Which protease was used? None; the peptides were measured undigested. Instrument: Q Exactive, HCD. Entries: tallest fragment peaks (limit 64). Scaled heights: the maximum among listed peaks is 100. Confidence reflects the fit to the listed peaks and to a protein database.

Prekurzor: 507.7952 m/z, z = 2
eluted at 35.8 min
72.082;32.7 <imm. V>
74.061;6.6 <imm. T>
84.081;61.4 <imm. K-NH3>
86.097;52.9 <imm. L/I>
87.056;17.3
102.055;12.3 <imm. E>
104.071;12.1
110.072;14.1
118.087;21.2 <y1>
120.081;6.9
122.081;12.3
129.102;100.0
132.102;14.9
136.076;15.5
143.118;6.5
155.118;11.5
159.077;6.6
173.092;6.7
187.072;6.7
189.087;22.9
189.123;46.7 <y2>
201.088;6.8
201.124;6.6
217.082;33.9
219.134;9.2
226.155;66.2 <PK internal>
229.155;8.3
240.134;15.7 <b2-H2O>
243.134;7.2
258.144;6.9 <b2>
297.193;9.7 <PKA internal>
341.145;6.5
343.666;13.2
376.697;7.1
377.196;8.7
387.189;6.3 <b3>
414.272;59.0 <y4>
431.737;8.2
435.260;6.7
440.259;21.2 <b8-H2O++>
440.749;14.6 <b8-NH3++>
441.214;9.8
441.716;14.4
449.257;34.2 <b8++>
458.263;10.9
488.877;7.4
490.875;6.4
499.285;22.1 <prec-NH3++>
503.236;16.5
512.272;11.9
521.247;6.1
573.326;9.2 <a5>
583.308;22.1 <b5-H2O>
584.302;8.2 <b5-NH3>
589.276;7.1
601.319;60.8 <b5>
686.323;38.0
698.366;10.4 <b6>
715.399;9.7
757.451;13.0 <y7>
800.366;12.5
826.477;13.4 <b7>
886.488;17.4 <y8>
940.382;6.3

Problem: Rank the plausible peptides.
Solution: {"KEETIPKAV": "very high, 99%"}

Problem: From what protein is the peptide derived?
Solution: HEAT repeat-containing protein 1 (HEATR1, Q9H583), residues 1477 to 1485.

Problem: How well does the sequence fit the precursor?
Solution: That is an error of +0.1 ppm, since the calculated m/z is 507.7951.